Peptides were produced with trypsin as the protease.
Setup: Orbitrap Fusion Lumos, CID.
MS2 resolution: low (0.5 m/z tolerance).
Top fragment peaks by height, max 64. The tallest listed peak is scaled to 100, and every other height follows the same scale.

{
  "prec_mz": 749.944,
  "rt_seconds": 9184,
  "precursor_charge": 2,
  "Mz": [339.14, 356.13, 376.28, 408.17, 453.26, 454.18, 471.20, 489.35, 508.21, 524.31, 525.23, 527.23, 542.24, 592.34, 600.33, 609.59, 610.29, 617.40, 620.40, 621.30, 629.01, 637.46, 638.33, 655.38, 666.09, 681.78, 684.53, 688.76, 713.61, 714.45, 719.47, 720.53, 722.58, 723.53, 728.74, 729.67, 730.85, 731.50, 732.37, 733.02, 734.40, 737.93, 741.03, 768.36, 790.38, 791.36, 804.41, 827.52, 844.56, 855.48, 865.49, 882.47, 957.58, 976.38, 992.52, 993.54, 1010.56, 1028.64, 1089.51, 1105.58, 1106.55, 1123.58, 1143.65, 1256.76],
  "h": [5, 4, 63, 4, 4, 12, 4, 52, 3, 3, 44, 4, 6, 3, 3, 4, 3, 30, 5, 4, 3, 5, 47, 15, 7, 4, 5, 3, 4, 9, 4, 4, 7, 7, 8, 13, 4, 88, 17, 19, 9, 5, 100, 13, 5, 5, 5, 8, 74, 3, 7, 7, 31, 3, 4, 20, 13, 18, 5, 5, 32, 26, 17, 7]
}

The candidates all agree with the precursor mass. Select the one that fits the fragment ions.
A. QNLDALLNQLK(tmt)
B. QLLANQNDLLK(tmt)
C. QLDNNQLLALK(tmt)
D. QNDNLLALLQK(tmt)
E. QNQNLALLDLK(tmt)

Choose A, QNLDALLNQLK(tmt). Matched fragment ions of the b and y series: 18 for A, 5 for B, 8 for C, 7 for D and 7 for E.

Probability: 99%
Fragment matches: 339.14 b3-NH3; 356.13 b3; 376.28 y1; 453.26 b4-H2O; 454.18 b4-NH3; 471.20 b4; 489.35 y2; 524.31 b5-H2O; 525.23 b5-NH3; 542.24 b5; 600.33 y3-NH3; 617.40 y3; 629.01 y9 2+; 637.46 b6-H2O; 638.33 b6-NH3; 655.38 b6; 714.45 y4-NH3; 731.50 y4; 732.37 y4 13C; 741.03 prec-H2O 2+; 768.36 b7; 827.52 y5-NH3; 844.56 y5; 865.49 b8-NH3; 882.47 b8; 957.58 y6; 992.52 b9-H2O; 993.54 b9-NH3; 1010.56 b9; 1028.64 y7; 1105.58 b10-H2O; 1106.55 b10-NH3; 1123.58 b10; 1143.65 y8; 1256.76 y9